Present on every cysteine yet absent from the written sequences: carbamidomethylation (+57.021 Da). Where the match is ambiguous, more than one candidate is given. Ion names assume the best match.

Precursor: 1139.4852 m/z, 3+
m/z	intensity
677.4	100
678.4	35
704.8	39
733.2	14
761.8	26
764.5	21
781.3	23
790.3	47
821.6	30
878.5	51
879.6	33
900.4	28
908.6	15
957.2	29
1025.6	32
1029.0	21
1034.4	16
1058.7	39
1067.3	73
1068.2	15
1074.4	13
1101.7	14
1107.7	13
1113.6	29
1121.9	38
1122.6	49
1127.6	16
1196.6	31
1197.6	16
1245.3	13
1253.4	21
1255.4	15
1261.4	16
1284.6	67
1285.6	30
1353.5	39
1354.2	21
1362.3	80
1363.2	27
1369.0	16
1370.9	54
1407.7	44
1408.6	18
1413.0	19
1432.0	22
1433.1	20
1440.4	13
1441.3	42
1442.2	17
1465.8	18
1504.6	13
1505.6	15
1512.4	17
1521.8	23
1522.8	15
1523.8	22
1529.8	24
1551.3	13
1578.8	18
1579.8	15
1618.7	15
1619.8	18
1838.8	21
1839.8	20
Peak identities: 677.4 = y7 | 764.5 = y8 | 821.6 = y9 | 878.5 = y10 | 1025.6 = y11 | 1407.7 = y16 | 733.2 = y17++ | 1521.8 = y18 | 1578.8 = y19 | 790.3 = y19++ | 900.4 = y21++ | 957.2 = y22++ | 1067.3 = y24++ | 1255.4 = y28++ | 1369.0 = y30++ | 1034.4 = y34+++ | 908.6 = b10 | 1284.6 = b14 | 1504.6 = b16 | 1618.7 = b17 | 1838.8 = b19 | 1370.9 = b31++ | 1122.6 = y12-NH3 | 1196.6 = y13 or b27++ | 678.4 = y7 isotope | 879.6 = y10 isotope | 1285.6 = b14 isotope | 1408.6 = y16 isotope | 1505.6 = b16 isotope | 1522.8 = y18 isotope | 1579.8 = y19 isotope | 1619.8 = b17 isotope | 1839.8 = b19 isotope
Candidates:
  GGSDGYGSGR[Methyl]GFGDGYNGYGGGPGGGNFGGSPGYGGGR[Methyl], probability 35%
  none of these, probability 65%
Precursor neutral mass: 3415.434 Da

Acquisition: The sample derives from Homo sapiens. Recorded for this sample: material: colon tumour tissue, pooled from 10 patients; clinical group: colorectal cancer stage II and III. The proteins underwent trypsin digestion. Peptides were fragmented with CID and the spectra were recorded on LTQ Orbitrap Velos. Expect fragment mass errors of up to 0.5 m/z.